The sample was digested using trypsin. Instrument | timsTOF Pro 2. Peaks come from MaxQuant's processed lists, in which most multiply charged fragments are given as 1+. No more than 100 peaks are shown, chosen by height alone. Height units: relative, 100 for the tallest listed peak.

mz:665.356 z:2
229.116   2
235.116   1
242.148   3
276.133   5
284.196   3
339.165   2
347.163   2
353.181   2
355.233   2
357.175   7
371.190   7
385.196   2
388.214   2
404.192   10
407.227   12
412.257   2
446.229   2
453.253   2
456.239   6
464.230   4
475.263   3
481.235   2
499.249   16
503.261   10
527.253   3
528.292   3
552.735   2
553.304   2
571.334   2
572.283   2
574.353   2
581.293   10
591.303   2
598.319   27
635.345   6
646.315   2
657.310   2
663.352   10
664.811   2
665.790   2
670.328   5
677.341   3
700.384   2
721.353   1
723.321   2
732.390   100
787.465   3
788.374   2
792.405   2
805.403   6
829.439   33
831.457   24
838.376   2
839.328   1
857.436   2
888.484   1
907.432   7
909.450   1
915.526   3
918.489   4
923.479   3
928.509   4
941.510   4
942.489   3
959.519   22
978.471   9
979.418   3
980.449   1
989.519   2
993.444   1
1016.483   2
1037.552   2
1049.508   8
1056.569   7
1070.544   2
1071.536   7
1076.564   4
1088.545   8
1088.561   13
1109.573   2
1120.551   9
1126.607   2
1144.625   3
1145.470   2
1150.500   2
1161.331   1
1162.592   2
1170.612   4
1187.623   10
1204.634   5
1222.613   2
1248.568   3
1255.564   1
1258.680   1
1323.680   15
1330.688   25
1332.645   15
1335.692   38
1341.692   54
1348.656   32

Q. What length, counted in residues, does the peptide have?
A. Residue count: 12.

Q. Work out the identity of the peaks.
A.
407.227  y(3)
635.345  y(5)
732.390  y(6)
831.457  y(7)
959.519  y(8)
1088.561  y(9)
1187.623  y(10)
1258.680  y(11)
242.148  b(3)
371.190  b(4)
499.249  b(5)
598.319  b(6)
923.479  b(9)
941.510  y(8)-H2O
942.489  y(8)-NH3
1070.544  y(9)-H2O
1071.536  y(9)-NH3
1170.612  y(10)-NH3
353.181  b(4)-H2O
481.235  b(5)-H2O
581.293  b(6)-NH3
339.165  internal VEQ-H2O
357.175  internal VEQ

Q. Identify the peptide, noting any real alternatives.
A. AAVEQVPVEPYK (99%)

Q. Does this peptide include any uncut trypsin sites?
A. Missed cleavages: none.